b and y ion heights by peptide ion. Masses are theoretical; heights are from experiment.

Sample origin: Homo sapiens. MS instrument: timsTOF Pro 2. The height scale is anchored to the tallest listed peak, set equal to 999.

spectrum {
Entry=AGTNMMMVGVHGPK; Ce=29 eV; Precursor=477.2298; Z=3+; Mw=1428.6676
301.19 : 570 <y3>
344.16 : 347 <b4>
412.73 : 302 <y8++>
438.25 : 477 <y4>
537.31 : 340 <y5>
543.77 : 443 <y10++>
594.34 : 639 <y6>
606.24 : 405 <b6>
651.31 : 422 <y12++>
693.40 : 333 <y7>
824.44 : 999 <y8>
955.49 : 797 <y9>
}

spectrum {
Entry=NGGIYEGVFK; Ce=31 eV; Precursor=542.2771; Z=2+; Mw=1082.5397
229.09 : 36 <b3>
294.18 : 485 <y2>
393.25 : 264 <y3>
450.27 : 999 <y4>
579.31 : 403 <y5>
742.38 : 939 <y6>
790.37 : 289 <b8>
855.46 : 507 <y7>
912.48 : 346 <y8>
937.44 : 196 <b9>
969.50 : 332 <y9>
}

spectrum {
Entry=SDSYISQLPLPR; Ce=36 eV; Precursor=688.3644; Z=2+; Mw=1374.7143
290.10 : 999 <b3>
453.16 : 801 <b4>
482.31 : 611 <y4>
595.39 : 271 <y5>
723.45 : 647 <y6>
810.48 : 987 <y7>
923.57 : 530 <y8>
}

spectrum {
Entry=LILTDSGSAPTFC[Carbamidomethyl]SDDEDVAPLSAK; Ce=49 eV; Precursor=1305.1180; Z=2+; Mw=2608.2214
340.26 : 891 <b3>
441.31 : 726 <b4>
515.32 : 912 <y5>
586.36 : 263 <y6>
643.37 : 613 <b6>
800.45 : 999 <y8>
1246.58 : 355 <y12>
}

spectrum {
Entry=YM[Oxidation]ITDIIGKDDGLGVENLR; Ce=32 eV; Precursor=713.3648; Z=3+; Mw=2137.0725
311.11 : 478 <b2>
402.25 : 97 <y3>
424.19 : 237 <b3>
525.24 : 436 <b4>
531.29 : 406 <y4>
630.36 : 394 <y5>
636.83 : 728 <y12++>
640.26 : 635 <b5>
641.31 : 550 <b11++>
687.38 : 737 <y6>
693.37 : 546 <y13++>
726.36 : 813 <b13++>
749.91 : 999 <y14++>
753.35 : 699 <b6>
754.87 : 364 <b14++>
800.46 : 444 <y7>
804.40 : 279 <b15++>
807.43 : 699 <y15++>
857.48 : 428 <y8>
857.95 : 817 <y16++>
914.49 : 779 <y17++>
972.51 : 643 <y9>
1051.55 : 203 <b9>
1087.54 : 372 <y10>
1215.63 : 550 <y11>
1272.65 : 224 <y12>
}

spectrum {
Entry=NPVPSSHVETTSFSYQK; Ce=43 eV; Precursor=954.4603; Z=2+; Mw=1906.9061
311.17 : 999 <b3>
408.22 : 391 <b4>
759.37 : 648 <y6>
818.42 : 621 <b8>
947.46 : 936 <b9>
1090.51 : 405 <y9>
1597.75 : 270 <y14>
}

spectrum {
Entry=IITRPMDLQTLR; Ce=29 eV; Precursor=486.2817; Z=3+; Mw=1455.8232
389.25 : 425 <y3>
414.23 : 353 <b7++>
484.32 : 290 <b4>
517.31 : 554 <y4>
565.31 : 491 <y9++>
615.83 : 999 <y10++>
630.39 : 547 <y5>
672.38 : 406 <y11++>
745.42 : 66 <y6>
827.44 : 363 <b7>
973.51 : 356 <y8>
}

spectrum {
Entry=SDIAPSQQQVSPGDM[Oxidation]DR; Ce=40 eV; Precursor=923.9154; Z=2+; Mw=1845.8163
437.18 : 713 <y3>
699.33 : 553 <b7>
706.28 : 999 <y6>
793.31 : 773 <y7>
955.45 : 400 <b9>
1020.44 : 433 <y9>
1054.52 : 506 <b10>
1141.55 : 493 <b11>
1148.50 : 659 <y10>
}

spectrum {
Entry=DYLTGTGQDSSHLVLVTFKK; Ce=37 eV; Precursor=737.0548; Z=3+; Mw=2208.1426
279.10 : 125 <b2>
392.18 : 353 <b3>
422.28 : 428 <y3>
493.23 : 141 <b4>
523.32 : 173 <y4>
550.25 : 380 <b5>
622.39 : 258 <y5>
651.30 : 128 <b6>
687.39 : 353 <y12++>
735.48 : 279 <y6>
737.84 : 640 <b14++>
779.93 : 300 <y14++>
830.46 : 377 <y15++>
834.54 : 295 <y7>
858.97 : 999 <y16++>
909.49 : 646 <y17++>
966.03 : 617 <y18++>
}

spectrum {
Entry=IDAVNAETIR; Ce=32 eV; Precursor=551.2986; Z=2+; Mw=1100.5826
229.12 : 457 <b2>
288.20 : 332 <y2>
300.16 : 419 <b3>
389.25 : 276 <y3>
399.22 : 256 <b4>
513.27 : 204 <b5>
518.29 : 619 <y4>
589.33 : 754 <y5>
703.37 : 818 <y6>
713.35 : 322 <b7>
802.44 : 399 <y7>
873.48 : 999 <y8>
988.51 : 698 <y9>
}

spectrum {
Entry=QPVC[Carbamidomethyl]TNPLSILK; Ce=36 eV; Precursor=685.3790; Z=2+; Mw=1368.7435
460.31 : 418 <y4>
670.45 : 700 <y6>
784.49 : 956 <y7>
885.54 : 440 <y8>
1045.57 : 657 <y9>
1110.56 : 652 <b10>
1144.64 : 999 <y10>
1223.65 : 239 <b11>
1241.69 : 548 <y11>
}

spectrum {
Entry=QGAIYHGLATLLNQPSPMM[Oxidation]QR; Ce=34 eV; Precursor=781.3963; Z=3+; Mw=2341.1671
303.18 : 284 <y2>
431.70 : 319 <y7++>
495.73 : 117 <y8++>
506.76 : 422 <b10++>
552.75 : 336 <y9++>
563.31 : 227 <b11++>
619.85 : 299 <b12++>
676.87 : 194 <b13++>
678.31 : 187 <y5>
727.35 : 54 <b7>
740.90 : 455 <b14++>
765.34 : 264 <y6>
832.94 : 420 <b16++>
840.44 : 159 <b8>
862.39 : 999 <y7>
905.46 : 317 <y16++>
911.47 : 262 <b9>
986.99 : 208 <y17++>
990.45 : 93 <y8>
1012.52 : 241 <b10>
1104.49 : 253 <y9>
1238.69 : 122 <b12>
1352.73 : 260 <b13>
}

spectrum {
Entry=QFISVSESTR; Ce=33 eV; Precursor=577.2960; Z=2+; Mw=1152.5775
276.13 : 292 <b2>
476.25 : 313 <b4>
579.27 : 655 <y5>
678.34 : 337 <y6>
765.37 : 999 <y7>
878.46 : 788 <y8>
979.47 : 224 <b9>
1025.53 : 240 <y9>
}

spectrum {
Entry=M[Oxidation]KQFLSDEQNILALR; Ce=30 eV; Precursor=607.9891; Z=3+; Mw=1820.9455
276.14 : 999 <b2>
472.32 : 911 <y4>
498.23 : 829 <b8++>
551.26 : 834 <b4>
585.41 : 708 <y5>
995.45 : 637 <b8>
1158.61 : 467 <y10>
}